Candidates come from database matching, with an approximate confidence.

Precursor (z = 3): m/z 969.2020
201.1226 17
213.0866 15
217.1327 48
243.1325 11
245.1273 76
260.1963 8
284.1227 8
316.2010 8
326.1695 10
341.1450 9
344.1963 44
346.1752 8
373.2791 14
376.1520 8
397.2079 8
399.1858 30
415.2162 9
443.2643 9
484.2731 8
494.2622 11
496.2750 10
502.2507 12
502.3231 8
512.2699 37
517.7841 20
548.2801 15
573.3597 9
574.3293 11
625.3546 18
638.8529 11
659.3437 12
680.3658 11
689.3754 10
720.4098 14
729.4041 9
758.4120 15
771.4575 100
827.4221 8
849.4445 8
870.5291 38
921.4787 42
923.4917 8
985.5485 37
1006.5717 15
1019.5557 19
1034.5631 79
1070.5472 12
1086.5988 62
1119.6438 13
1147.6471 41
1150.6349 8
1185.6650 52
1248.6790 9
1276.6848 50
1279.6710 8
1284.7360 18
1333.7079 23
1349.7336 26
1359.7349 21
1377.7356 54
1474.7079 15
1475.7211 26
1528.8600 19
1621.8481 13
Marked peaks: y2+ 260.1963 | y3+ 373.2791 | y4+ 502.3231 | y5+ 573.3597 | y7+ 771.4575 | y8+ 870.5291 | y9+ 985.5485 | y10+ 1086.5988 | y11+ 1185.6650 | y12+ 1284.7360 | y14+ 1528.8600 | b4+ 548.2801 | b6+ 758.4120 | b7+ 921.4787 | b8+ 1034.5631 | b8++ 517.7841 | b9+ 1147.6471 | b9++ 574.3293 | b10+ 1276.6848 | b10++ 638.8529 | b11+ 1377.7356 | b11++ 689.3754 | b13+ 1621.8481 | y9-H2O++ 484.2731 | b11-H2O+ 1359.7349 | b11-H2O++ 680.3658 | a2+ 201.1226 | a8+ 1006.5717 | a9+ 1119.6438 | a11+ 1349.7336 | PF-CO internal 217.1327 | IE internal 243.1325 | PF internal 245.1273 | PFV internal 344.1963 | TPF internal 346.1752 | PTAE internal 399.1858 | VVTD internal 415.2162 | PFVV internal 443.2643 | PTAEL internal 512.2699 | PTAELI internal 625.3546
Suggested sequence: DLYRPLYLIETPFVVTDVPTAELIK
Conf.: 0.99
Modifications: none; Chemical formula: C138H217N29O39; Theoretical neutral mass: 2904.5888 Da; Error: -1.6 ppm; Bonds covered: 17 of 24; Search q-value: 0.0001; Protein match: UDP-glucose 6-dehydrogenase (udg, A0A0K2GIT0); Position in protein: 183-207; Organism: Nitrospira moscoviensis

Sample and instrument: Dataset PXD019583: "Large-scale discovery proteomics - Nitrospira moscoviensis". organism=Nitrospira moscoviensis. Recorded for this sample: run type: fraction series; strain: M-1; genome: NZ_CP011801.1; material: cells; medium: NOB mineral salts medium with nitrite; setting: membrane bioreactor, steady state; extract: soluble protein fraction, high pH reversed-phase fractionated; fraction: high pH fraction 7. Protease used: trypsin. Mass spectrometer: Q Exactive.